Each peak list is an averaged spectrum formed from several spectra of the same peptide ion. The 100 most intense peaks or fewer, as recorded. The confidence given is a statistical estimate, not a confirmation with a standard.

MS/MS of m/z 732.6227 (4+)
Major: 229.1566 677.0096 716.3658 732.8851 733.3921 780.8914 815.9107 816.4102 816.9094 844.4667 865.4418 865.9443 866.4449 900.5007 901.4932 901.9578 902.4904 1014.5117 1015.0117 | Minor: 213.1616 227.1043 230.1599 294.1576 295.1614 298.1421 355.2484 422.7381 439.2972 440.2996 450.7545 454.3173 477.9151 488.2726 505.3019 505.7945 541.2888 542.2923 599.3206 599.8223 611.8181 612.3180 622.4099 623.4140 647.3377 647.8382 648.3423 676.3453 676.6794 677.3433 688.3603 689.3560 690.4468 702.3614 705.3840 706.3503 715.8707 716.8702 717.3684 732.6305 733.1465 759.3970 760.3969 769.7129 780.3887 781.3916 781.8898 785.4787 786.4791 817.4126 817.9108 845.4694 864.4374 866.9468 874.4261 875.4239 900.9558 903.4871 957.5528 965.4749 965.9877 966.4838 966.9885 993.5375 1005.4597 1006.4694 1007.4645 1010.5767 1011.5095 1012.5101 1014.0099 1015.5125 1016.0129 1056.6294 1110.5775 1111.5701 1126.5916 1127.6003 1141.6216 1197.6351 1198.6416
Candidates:
  VVRVPAYDPEAVAEHAIGMMMTLN[Deamidated]RR, probability 0.90
Modified residues: deamidation on N24
Molecular formula: C126H207N37O37S3
Calculated mass: 2926.4616 Da
Cleavages seen: 12 of 25
From protein: D-lactate dehydrogenase (ldhA, P52643)
Position in protein: 94-119
Order taken from the database: V1-R3, P5-A6, A16-R26
Fragment matches: internal PEA 298.1421, b3 355.2484, b8^2+ 450.7545, b4 454.3173, y12^3+ 477.9151, b11^2+ 599.3206, b11^2+ iso1 599.8223, b6 622.4099, b6 iso1 623.4140, y11^2+ 647.8382, y11^2+ iso1 648.3423, y18^3+ 676.6794, y18^3+ iso1 677.0096, y18^3+ iso2 677.3433, y12^2+ 716.3658, y12^2+ iso1 716.8702, y12^2+ iso2 717.3684, precursor^4+ 732.6305, precursor^4+ iso1 732.8851, precursor^4+ iso2 733.1465, precursor^4+ iso3 733.3921, y13^2+ 780.8914, y13^2+ iso1 781.3916, y13^2+ iso2 781.8898, b7 785.4787, b7 iso1 786.4791, y14^2+ 816.4102, y14^2+ iso1 816.9094, y14^2+ iso2 817.4126, y14^2+ iso3 817.9108, b16-17^2+ 844.4667, y15^2+ 865.9443, y15^2+ iso1 866.4449, y15^2+ iso2 866.9468, b8 900.5007, b17-17^2+ 900.9558, b8 iso1 901.4932, b8 iso2 902.4904, b8 iso3 903.4871, y17^2+ 965.9877, y17^2+ iso1 966.4838, y17^2+ iso2 966.9885, y18^2+ 1014.5117, y18^2+ iso1 1015.0117, y18^2+ iso2 1015.5125, y18^2+ iso3 1016.0129, b10 1126.5916, b10 iso1 1127.6003, b11 1197.6351, b11 iso1 1198.6416

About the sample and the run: Source organism: Escherichia coli. How were the ions fragmented? By HCD.